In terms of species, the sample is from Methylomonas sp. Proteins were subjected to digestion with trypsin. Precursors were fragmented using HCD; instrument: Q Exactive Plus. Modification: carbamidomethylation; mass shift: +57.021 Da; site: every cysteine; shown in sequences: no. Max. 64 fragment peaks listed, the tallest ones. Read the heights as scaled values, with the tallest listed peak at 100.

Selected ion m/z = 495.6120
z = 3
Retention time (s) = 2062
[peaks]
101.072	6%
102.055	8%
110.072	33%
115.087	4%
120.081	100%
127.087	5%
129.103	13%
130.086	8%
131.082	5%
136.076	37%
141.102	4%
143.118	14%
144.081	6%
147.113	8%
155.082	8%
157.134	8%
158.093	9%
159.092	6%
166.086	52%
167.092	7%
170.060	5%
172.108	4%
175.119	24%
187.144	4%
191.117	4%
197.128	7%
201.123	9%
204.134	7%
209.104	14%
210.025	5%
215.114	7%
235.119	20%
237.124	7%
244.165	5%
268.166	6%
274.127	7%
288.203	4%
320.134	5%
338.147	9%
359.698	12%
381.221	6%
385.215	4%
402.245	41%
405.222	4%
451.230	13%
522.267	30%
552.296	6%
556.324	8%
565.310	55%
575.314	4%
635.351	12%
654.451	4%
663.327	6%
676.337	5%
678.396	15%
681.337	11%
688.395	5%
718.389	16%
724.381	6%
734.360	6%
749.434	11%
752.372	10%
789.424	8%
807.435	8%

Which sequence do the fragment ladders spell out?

The uncharged mass of the precursor at m/z 495.6120 (3+) is 1483.814 Da.

Start at 19.018 (water plus a proton) and follow the y series from the C-terminus:
y1 175.119: +156.101 = R
y(n) 402.245: +227.126 = maybe A + R, or L/I + N, or Q + V; order not shown
y(n) 565.310: +163.065 = Y
y(n) 678.396: +113.086 = L/I
y(n) 749.434: +71.038 = A
From the last y ion to the whole peptide (MH+): 735.39 = unidentified residues

Reading from the N-terminal end, the b series starts at a proton (1.007):
b2 209.104: +208.097 = maybe A + H; order not shown
b3 338.147: +129.043 = E
b4 451.230: +113.083 = L/I
b5 522.267: +71.037 = A
b6 635.351: +113.084 = L/I
b8 807.435: +172.084 = maybe A + T; order not shown

Given the precursor mass, the b ion at 635.351 and the y ion at 749.434 break bonds that are 101.04 apart: T

The steps fix [208.097 Da]ELALTALY[227.126 Da]R, where a mass stands for residues that they leave open. I and L are not distinguished.

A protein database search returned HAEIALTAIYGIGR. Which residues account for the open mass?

208.097: HA, 208.096 by calculation
227.126: GIG, 227.127 by calculation
Peptide mass: 1483.815 Da (calculated).

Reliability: almost certain
Identified fragments: 565.310 y(5), 402.245 y(4), 136.076 imm(Y), 110.072 imm(H), 522.267 b(5), 175.119 y(1), 718.389 b(7)-H2O, 678.396 y(6), 209.104 b(2), 451.230 b(4), 635.351 b(6), 359.698 b(7)-H2O++, 749.434 y(7), 338.147 b(3), 158.093 y(1)-NH3, 807.435 b(8), 102.055 imm(E), 789.424 b(8)-H2O, 215.114 y(2)-NH3, 320.134 b(3)-H2O, 385.215 y(4)-NH3